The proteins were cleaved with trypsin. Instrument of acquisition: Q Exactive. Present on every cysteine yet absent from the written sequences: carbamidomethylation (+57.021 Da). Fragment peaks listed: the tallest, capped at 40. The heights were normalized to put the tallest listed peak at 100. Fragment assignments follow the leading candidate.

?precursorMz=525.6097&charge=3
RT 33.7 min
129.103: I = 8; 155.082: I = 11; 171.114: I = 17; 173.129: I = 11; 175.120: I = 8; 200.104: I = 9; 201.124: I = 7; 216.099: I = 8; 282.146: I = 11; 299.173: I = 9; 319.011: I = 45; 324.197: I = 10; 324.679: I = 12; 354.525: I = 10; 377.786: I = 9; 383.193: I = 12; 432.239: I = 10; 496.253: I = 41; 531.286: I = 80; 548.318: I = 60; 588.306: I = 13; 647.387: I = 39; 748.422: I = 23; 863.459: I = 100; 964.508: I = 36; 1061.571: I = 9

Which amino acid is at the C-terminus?
R = arginine.

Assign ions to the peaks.
175.120 y1, 548.318 y5, 647.387 y6, 324.197 y6 2+, 863.459 y8, 432.239 y8 2+, 964.508 y9, 1061.571 y10, 531.286 y10 2+, 588.306 y11 2+, 200.104 b2, 299.173 b3, 282.146 b3-NH3, 383.193 b4-NH3, 496.253 b5-H2O, 171.114 AV internal, 173.129 VT-CO internal, 201.124 VT internal, 216.099 TN internal

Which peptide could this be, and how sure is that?
QAVTNPTN(+0.98)TVSGTKR
Confidence: 0.99

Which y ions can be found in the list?
y1, y5, y6, y8, y9, y10 and y11.